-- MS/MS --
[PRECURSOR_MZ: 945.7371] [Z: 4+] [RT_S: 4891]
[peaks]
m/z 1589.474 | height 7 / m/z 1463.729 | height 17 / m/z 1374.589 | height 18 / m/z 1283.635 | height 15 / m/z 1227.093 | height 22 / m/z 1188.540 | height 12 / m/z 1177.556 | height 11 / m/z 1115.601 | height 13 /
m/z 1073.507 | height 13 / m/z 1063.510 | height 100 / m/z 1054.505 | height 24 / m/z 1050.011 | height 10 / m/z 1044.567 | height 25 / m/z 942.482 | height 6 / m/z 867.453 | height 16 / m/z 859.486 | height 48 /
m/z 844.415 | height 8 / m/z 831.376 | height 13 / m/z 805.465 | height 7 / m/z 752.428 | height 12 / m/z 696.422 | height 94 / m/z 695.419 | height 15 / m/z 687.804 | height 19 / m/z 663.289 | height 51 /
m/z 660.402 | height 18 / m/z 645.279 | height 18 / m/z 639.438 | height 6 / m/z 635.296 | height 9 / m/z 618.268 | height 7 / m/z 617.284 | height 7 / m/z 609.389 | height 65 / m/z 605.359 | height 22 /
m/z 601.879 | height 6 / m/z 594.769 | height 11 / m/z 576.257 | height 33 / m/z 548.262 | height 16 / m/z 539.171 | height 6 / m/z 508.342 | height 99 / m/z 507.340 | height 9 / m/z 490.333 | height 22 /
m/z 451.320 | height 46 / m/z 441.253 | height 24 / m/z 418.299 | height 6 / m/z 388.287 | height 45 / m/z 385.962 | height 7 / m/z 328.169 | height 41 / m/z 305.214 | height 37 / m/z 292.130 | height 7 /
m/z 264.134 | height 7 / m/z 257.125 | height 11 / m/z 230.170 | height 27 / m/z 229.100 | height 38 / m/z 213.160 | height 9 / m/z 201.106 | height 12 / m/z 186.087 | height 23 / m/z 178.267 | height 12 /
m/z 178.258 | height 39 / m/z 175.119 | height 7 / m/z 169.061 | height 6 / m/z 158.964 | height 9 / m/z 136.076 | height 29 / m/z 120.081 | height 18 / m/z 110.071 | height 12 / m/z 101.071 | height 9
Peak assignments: y1 +K(+304.21) (451.320); y2 +G (508.342); y3 +T (609.389); y4 +S (696.422); y5 +Y (859.486); y7 +GQ (1044.567); y8 +A (1115.601); b3 +FGS (292.130); b5 +FH (576.257); b6 +S (663.289); b8 +PA (831.376); b10 +LE (1073.507); b11 +D (1188.540); b11 2+ (594.769); b13 +AD (1374.589); b13 2+ (687.804); b17 2+ (1063.510); b19 2+ +PM (1177.556); b20 2+ +V (1227.093); b21 2+ +L (1283.635); y2-H2O (490.333); b6-H2O (645.279); b17-H2O 2+ (1054.505); a3 (264.134); a5 (548.262); a6 (635.296); int GQ (186.087); int PM-CO (201.106); int VL (213.160); int PM (229.100); int AGQ (257.125); int PMV (328.169); int PMVL (441.253); int DGK(+304.21) (605.359); int FDGK(+304.21) (752.428); Q immonium (101.071); H immonium (110.071); F immonium (120.081); Y immonium (136.076); intact tag (305.214)
Rank 1: FGSFHSPALEDADFDGK(+304.21)PMVLVAGQYSTGK(+304.21)
Confidence: 0.99
PTMs: a TMTpro tag on K17 and a TMTpro tag on K30; Calculated mass: 3778.9162 Da; Matched intensity: 79%; Backbone bonds with an ion: 18 of 29; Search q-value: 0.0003; From protein: EH domain-containing protein 2 (Ehd2, Q8BH64); Position in protein: 42-71; Stretches of unproven order: F1-S3, F4-H5, P7-A8, L9-E10, A12-D13, F14-K17, P18-M19, G24-Q25

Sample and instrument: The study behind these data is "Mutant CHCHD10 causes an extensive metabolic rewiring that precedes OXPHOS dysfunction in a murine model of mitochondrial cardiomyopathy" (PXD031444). The material is from Mus musculus. Conditions of this sample: material: heart. Proteolysis: trypsin. Instrument used: Orbitrap Fusion Lumos. Fragmentation used: HCD.